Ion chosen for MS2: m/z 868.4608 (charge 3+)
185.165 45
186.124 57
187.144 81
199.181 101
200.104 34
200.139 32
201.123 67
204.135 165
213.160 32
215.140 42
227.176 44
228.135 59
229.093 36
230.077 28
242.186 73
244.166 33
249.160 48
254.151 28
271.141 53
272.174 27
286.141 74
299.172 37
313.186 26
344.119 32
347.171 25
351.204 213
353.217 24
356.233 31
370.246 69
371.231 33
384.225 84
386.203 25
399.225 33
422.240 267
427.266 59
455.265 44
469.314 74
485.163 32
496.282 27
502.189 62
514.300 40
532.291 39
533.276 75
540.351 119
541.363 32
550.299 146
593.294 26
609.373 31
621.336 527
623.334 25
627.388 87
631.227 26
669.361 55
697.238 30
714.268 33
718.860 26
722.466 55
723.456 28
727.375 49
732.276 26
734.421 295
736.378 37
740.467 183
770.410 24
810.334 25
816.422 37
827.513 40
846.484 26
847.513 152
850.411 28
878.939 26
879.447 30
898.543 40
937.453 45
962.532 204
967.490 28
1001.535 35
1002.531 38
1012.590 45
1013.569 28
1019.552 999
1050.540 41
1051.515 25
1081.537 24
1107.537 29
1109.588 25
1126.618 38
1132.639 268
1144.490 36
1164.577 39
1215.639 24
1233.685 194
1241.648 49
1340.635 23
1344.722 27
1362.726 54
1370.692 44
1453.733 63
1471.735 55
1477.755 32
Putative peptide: IKQVASISANNDETIGDLIAQAFGK, very strong, 99%
Mods: none
Mass error: +0.1 ppm
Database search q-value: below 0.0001
Order not shown by the fragments: I1-K2, S8-A9, G24-K25
Assignments: y10 (1019.552); y6 (621.336); y7 (734.421); y11 (1132.639); y4 (422.240); y3 (351.204); y9 (962.532); y12 (1233.685); b7 (740.467); y2 (204.135); y5 (550.299); b5 (540.351); int(LI-CO) (199.181); b6 (627.388); int(IAQA) (384.225); int(TI-CO) (187.144); y5-NH3 (533.276); b4 (469.314); int(IGD) (286.141); b2 (242.186); b3 (370.246); int(SI) (201.123); b14-H2O (1453.733); int(QV) (228.135); int(KQVA) (427.266); y2-H2O (186.124); b14 (1471.735); y13 (1362.726); int(AQA) (271.141); b12 (1241.648); b14-H2O++ (727.375); b13 (1370.692); int(LI) (227.176); int(TI) (215.140); b9 (898.543); y10-NH3 (1002.531); b11 (1126.618); b14++ (736.378); int(QVA) (299.172); int(NN) (229.093); y10-H2O (1001.535); int(AQ) (200.104); int(VASI) (371.231); int(IGDL) (399.225); y14 (1477.755); int(NND) (344.119); int(QV-CO) (200.139); b6-H2O (609.373); b17++ 13C (879.447); int(ND) (230.077); y13-H2O (1344.722); int(IAQ) (313.186); b17++ (878.939); int(QVAS) (386.203); b11-NH3 (1109.588); int(QAF) (347.171); b3-NH3 (353.217)

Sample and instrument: Sample origin: Maribacter sp. MAR_2009_72. The sample: strain: MAR_2009_72 (DSM 29384); material: cells; medium: HaHa_100V with 0.3 g/L casamino acids; treatment: galactose; dose: 2 g/L; time: harvest at OD600 0.25. The digesting enzyme was trypsin. The fragmentation method was HCD, and the measurements were made on Q Exactive HF.